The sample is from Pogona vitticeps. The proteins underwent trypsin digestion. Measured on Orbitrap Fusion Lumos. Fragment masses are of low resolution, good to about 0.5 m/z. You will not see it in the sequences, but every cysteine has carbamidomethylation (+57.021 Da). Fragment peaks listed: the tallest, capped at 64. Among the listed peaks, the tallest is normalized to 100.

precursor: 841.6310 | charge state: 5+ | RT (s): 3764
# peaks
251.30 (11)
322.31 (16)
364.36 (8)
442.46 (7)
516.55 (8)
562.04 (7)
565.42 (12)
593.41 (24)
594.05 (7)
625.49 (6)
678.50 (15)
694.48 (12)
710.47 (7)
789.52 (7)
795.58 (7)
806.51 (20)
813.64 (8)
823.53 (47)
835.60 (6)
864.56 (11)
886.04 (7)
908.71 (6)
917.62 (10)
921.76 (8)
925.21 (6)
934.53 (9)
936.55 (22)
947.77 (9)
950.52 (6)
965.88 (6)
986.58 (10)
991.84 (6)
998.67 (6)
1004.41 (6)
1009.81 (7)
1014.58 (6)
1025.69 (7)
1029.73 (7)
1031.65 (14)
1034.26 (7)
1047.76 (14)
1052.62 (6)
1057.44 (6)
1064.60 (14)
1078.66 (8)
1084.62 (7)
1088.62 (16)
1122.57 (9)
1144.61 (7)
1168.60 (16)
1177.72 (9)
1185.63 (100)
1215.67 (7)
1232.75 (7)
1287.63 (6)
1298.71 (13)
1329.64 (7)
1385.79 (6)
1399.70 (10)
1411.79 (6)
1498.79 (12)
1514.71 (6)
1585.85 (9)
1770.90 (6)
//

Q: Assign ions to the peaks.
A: b2+ at 251.30, y2+ at 322.31, b3+ at 364.36, y8++ at 516.55, y4+ at 565.42, y10++ at 593.41, b11++ at 625.49, y5+ at 678.50, b6+ at 694.48, y6-NH3+ at 789.52, a7+ at 795.58, y6+ at 806.51, b7+ at 823.53, y7+ at 934.53, b8+ at 936.55, y8-NH3+ at 1014.58, y8+ at 1031.65, b9+ at 1064.60, y9+ at 1088.62, b21++ or y10-NH3+ at 1168.60, y20++ at 1177.72, y10+ at 1185.63, b11-NH3+ at 1232.75, y11+ at 1298.71, y24++ at 1385.79, y12+ at 1411.79, y13+ at 1498.79

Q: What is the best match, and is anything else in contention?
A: IHISDQELQNANASVDDSRLEELKSLLPGPQQLQDFR - 0.99

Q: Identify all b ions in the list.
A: b2, b3, b6, b7, b8, b9 and b11.

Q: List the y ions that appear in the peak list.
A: y2, y4, y5, y6, y7, y8, y9, y10, y11, y12, y13, y20 and y24.